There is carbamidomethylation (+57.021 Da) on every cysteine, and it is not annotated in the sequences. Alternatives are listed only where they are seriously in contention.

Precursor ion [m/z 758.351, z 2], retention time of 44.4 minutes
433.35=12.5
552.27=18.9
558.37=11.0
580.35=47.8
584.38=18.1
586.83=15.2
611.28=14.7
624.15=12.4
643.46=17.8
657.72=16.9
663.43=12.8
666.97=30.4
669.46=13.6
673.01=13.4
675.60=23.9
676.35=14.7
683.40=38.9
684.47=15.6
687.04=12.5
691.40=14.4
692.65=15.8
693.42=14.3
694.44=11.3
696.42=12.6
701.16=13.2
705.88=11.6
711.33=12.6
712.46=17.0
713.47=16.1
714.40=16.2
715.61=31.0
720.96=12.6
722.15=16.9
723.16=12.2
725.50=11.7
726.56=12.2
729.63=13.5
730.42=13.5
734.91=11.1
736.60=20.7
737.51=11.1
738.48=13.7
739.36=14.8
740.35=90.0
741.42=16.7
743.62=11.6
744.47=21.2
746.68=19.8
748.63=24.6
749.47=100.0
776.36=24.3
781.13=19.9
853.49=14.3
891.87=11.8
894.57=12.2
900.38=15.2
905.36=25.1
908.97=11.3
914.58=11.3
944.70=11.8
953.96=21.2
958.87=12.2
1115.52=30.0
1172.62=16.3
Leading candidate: DDLGPLELHDSGTF
Confidence: almost certain, 99%
PTMs: none
Elemental formula: C66H98N16O25
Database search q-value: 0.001
Precursor neutral mass: 1514.687 Da
Stretches of unproven order: P5-L6, H9-F14
Identified fragments:
558.37	y10(2+)
586.83	y11(2+)
611.28	b6
643.46	y12(2+)
740.35	b7
741.42	b7 iso1
749.47	parent-18(2+)
776.36	y7
853.49	b8
905.36	y8
1115.52	y10
1172.62	y11

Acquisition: Sample conditions: run type: standard; material: synthetic tryptic peptide pool. How were the spectra acquired? On Orbitrap Fusion ETD, using CID. Fragment masses are of low resolution, good to about 0.5 m/z. These are synthetic peptides, not a digest.